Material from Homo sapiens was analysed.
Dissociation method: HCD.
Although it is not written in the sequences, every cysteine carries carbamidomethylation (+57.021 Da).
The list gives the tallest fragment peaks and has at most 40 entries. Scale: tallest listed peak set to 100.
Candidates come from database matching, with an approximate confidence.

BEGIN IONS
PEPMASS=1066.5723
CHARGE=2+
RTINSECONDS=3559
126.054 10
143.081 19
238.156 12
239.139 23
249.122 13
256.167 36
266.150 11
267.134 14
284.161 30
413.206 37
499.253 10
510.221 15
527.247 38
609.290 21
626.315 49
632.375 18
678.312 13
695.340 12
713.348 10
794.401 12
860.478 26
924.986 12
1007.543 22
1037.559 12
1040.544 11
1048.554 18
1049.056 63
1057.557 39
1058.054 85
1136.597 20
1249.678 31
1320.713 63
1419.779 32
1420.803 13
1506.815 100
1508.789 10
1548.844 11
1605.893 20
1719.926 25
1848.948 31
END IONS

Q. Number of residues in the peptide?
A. Residue count: 18.

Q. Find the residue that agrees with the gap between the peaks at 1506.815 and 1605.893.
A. A gap of 99.078 fits valine (V), residue mass 99.068.

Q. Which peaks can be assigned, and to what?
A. 143.081 a1 | 256.167 a2 | 266.150 b2-H2O | 267.134 b2-NH3 | 284.161 b2 | 413.206 b3 | 499.253 a4 | 510.221 b4-NH3 | 527.247 b4 | 609.290 b5-NH3 | 626.315 b5 | 632.375 y5 | 695.340 b6-H2O | 713.348 b6 | 794.401 b7-H2O | 860.478 y7 | 924.986 y16(2+) | 1007.543 y8 | 1057.557 precursor-H2O(2+) | 1058.054 precursor-NH3(2+) | 1136.597 y9 | 1249.678 y10 | 1320.713 y11 | 1419.779 y12 | 1506.815 y13 | 1605.893 y14 | 1719.926 y15 | 1848.948 y16

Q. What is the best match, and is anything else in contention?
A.
#1 (+42.01)-QLENVSVALEFLDRESIK (90%)